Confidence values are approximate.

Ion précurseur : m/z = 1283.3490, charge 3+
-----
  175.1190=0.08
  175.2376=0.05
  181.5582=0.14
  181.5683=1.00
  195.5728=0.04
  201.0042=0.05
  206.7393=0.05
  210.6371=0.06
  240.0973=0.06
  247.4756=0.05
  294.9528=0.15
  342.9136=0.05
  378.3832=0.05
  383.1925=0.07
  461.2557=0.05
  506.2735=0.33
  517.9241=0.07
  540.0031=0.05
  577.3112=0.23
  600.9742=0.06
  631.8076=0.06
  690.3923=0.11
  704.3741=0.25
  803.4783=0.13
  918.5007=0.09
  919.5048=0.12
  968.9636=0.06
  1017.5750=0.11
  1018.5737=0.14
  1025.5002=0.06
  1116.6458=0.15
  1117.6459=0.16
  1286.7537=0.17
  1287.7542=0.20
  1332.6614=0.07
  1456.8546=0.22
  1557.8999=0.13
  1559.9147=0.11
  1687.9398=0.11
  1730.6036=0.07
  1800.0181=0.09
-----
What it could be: {"K[Acetyl]PIHADPPSFAEQSTSAEILETGIK[Acetyl]VVDLLAPYAR": "possible"}
Observed mass: 3847.025 Da
Assignments:
175.12: y1
506.27: y4
577.31: y5
690.39: y6
704.37: b6
803.48: y7
918.50: y8
1017.58: y9
1018.57: y9 13C
1116.65: y10
1117.65: y10 13C
1286.75: y11
1287.75: y11 13C
1332.66: b12
1456.85: y13
1557.90: y14
1800.02: y16

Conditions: Taxonomy: Saccharomyces cerevisiae. Sample details: material: cells; medium: medium lacking leucine and uracil. Proteolysis: trypsin. MS/MS on Orbitrap Eclipse, fragmentation by HCD.